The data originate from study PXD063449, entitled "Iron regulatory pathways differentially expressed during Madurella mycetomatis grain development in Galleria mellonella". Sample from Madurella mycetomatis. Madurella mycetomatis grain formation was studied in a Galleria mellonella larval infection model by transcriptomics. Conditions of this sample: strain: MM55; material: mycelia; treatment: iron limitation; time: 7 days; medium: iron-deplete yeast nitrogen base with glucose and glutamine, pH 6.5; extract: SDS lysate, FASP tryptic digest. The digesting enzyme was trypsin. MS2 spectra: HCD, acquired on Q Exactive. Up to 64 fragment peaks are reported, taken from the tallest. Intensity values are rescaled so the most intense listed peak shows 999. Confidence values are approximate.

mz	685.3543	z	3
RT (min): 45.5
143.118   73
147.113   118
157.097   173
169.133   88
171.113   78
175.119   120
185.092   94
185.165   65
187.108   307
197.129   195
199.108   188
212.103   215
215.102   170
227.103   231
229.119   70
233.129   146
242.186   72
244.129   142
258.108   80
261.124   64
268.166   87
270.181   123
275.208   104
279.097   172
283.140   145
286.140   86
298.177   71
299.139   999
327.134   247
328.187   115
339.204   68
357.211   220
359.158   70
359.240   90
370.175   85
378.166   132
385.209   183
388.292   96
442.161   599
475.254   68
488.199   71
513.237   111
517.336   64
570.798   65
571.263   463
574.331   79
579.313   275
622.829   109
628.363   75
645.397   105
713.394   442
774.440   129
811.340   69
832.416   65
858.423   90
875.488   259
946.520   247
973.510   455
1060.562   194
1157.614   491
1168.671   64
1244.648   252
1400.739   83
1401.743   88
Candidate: YYDVLGVSPNATEQELKK [high, 99%]
Mods: none
Calculated monoisotopic mass: 2053.0368 Da
Precursor error: +2.1 ppm
Intensity explained: 68%
Bonds covered: 14 of 17
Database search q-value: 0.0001
Source protein: Mitochondrial protein import protein mas5 (MMYC01_207369, A0A175VYP8)
Stretches of unproven order: V4-L5, G6-V7
Peak annotations:
m/z 147.113: y1
m/z 275.208: y2
m/z 388.292: y3
m/z 517.336: y4
m/z 645.397: y5
m/z 774.440: y6
m/z 875.488: y7
m/z 946.520: y8
m/z 1060.562: y9
m/z 1157.614: y10
m/z 579.313: y10++
m/z 1244.648: y11
m/z 622.829: y11++
m/z 1400.739: y13
m/z 327.134: b2
m/z 442.161: b3
m/z 628.363: y5-NH3
m/z 570.798: y10-NH3++
m/z 299.139: a2
m/z 143.118: internal LG-CO
m/z 157.097: internal GV
m/z 171.113: internal LG
m/z 185.092: internal SP
m/z 187.108: internal VS
m/z 212.103: internal PN
m/z 215.102: internal DV
m/z 242.186: internal LK
m/z 244.129: internal GVS
m/z 258.108: internal EQ
m/z 270.181: internal VLG
m/z 279.097: internal YD
m/z 283.140: internal PNA
m/z 328.187: internal DVL
m/z 357.211: internal LGVS
m/z 359.158: internal TEQ
m/z 370.175: internal SPNA
m/z 378.166: internal YDV
m/z 385.209: internal DVLG
m/z 488.199: internal TEQE
m/z 1401.743: y13 M+1